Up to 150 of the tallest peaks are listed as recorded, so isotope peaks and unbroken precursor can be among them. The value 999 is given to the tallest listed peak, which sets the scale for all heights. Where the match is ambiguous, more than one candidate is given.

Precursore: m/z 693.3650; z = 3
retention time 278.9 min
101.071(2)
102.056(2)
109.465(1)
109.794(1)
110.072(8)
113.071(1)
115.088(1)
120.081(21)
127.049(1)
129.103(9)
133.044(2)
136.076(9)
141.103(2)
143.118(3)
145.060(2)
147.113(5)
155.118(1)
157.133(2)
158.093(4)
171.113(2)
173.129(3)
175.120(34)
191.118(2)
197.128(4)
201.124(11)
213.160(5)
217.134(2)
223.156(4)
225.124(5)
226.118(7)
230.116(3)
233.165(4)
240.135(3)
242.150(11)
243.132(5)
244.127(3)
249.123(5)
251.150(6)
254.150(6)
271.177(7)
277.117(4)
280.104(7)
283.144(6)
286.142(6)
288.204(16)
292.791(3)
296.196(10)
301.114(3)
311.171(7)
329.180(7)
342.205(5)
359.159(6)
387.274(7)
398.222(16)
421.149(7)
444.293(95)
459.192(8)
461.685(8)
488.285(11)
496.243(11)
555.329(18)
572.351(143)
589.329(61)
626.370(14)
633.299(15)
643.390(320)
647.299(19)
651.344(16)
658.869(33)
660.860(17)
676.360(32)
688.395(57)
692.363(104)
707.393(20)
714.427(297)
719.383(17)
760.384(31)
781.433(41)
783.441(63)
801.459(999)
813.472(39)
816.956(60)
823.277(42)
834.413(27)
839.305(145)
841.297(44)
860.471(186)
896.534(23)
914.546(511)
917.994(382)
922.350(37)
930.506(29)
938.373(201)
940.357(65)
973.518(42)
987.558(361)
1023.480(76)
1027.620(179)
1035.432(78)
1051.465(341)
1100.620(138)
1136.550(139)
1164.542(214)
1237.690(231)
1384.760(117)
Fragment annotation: 175.12: y1, 288.20: y2, 387.27: y3, 444.29: y4, 572.35: y5, 643.39: y6, 714.43: y7, 801.46: y8, 914.55: y9, 1027.62: y10, 781.43: y15 2+, 816.96: y16 2+, 860.47: y17 2+, 917.99: y18 2+, 145.06: b2, 244.13: b3, 359.16: b4, 839.31: b9, 938.37: b10, 1051.47: b11, 1164.54: b12, 158.09: y1-NH3, 271.18: y2-NH3, 555.33: y5-NH3, 626.37: y6-NH3, 783.44: y8-H2O, 896.53: y9-H2O, 127.05: b2-H2O, 226.12: b3-H2O, 1136.55: a12, 173.13: internal LS-CO, 201.12: internal LS, 213.16: internal VL, 230.12: internal SAA, 101.07: immonium Q
Sequence: GSVDSANADVLLLSAAQGVLR with a sodium ion in place of a proton (+21.982 Da); the site is not settled - high
Organism: Toxoplasma gondii

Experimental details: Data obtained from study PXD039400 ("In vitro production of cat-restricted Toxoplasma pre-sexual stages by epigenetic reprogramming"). Species in the dataset: Homo sapiens and Toxoplasma gondii RH. Recorded for this sample: strain: RH AP2XII-1 mAID / AP2XI-2 mAID; material: infected human foreskin fibroblast cells; genotype: AP2XII-1 and AP2XI-2 conditional double knockdown (auxin-inducible degron); treatment: indole-3-acetic acid (AP2 depletion); time: 48 h; medium: DMEM with 10% fetal bovine serum. The proteins were cleaved with trypsin. The measurements were made on Q Exactive HF.